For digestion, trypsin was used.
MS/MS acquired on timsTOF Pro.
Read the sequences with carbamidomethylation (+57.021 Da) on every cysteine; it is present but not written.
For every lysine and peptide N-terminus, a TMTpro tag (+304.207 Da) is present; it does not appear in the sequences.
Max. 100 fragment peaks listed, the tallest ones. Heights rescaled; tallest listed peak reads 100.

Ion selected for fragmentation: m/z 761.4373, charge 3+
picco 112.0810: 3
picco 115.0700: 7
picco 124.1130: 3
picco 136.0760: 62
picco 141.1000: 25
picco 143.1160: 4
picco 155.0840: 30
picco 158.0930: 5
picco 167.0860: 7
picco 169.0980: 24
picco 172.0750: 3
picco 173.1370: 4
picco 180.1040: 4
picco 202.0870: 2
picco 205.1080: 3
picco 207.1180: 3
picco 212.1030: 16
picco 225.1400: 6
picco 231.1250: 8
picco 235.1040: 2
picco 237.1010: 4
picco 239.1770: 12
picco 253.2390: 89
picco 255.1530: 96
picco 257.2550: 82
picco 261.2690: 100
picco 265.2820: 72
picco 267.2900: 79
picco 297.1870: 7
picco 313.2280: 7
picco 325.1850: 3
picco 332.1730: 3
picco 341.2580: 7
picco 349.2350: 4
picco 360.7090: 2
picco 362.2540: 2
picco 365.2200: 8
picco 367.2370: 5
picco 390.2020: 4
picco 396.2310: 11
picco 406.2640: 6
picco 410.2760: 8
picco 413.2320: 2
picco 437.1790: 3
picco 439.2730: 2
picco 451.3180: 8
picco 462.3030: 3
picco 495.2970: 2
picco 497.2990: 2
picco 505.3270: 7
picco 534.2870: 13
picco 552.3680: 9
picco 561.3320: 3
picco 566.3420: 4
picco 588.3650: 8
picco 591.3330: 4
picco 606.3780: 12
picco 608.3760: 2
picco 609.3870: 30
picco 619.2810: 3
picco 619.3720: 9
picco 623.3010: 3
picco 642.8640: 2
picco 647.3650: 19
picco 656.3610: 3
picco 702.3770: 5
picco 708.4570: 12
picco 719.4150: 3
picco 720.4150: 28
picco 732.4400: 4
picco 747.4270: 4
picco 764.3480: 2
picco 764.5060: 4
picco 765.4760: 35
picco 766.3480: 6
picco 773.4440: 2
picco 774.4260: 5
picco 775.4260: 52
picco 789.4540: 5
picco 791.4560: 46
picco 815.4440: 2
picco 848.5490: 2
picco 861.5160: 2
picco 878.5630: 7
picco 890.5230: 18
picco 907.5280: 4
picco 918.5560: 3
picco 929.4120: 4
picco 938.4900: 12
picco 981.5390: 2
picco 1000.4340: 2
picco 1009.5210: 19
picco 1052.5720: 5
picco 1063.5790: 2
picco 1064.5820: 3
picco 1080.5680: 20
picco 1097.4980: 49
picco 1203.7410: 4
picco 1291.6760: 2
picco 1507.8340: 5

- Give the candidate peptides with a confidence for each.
  NDLQYAAPGGLIGVGTK
Match probability: 99%

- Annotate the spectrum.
  m/z 136.0760: Imm-Y
m/z 212.1030: int(PGG)
m/z 325.1850: int(PGGL)
m/z 451.3180: y1
m/z 534.2870: b2
m/z 552.3680: y2
m/z 609.3870: y3
m/z 619.3720: a3
m/z 647.3650: b3
m/z 708.4570: y4
m/z 747.4270: a4
m/z 765.4760: y5
m/z 775.4260: b4
m/z 878.5630: y6
m/z 938.4900: b5
m/z 1009.5210: b6
m/z 1052.5720: a7
m/z 1080.5680: b7
m/z 1291.6760: b10

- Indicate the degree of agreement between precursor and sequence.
  That is an error of -1.2 ppm, since the calculated m/z is 761.4382.